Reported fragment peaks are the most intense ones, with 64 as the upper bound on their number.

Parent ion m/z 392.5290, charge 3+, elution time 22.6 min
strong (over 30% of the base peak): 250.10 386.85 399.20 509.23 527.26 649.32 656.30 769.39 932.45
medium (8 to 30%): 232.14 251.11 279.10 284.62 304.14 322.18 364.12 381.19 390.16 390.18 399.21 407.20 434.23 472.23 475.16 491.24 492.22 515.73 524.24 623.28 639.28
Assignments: 399.20 is y(3) +HDK; 527.26 is y(4) +Q; 656.30 is y(5) +E; 769.39 is y(6) +L; 932.45 is y(7) +Y; 524.24 is y(8)^2 +D; 407.20 is b(3) +KDY; 649.32 is b(5) +LE; 381.19 is y(3)-18; 639.28 is y(5)-17; 515.73 is y(8)-17^2; 390.16 is b(3)-17; 386.85 is precursor-17^3; 279.10 is internal-DY
Match: KDYLEQHDK (0.99)
PTMs: none; Calculated mass: 1174.5619 Da; Intensity explained: 61%; Cleavages seen: 6 of 8; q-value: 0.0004; Neutral mass: 1174.565 Da

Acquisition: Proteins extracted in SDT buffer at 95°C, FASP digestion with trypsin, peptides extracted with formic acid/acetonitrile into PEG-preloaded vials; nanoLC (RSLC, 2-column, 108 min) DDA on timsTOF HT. Proteins were proteolysed with trypsin. Acquisition was done on timsTOF HT.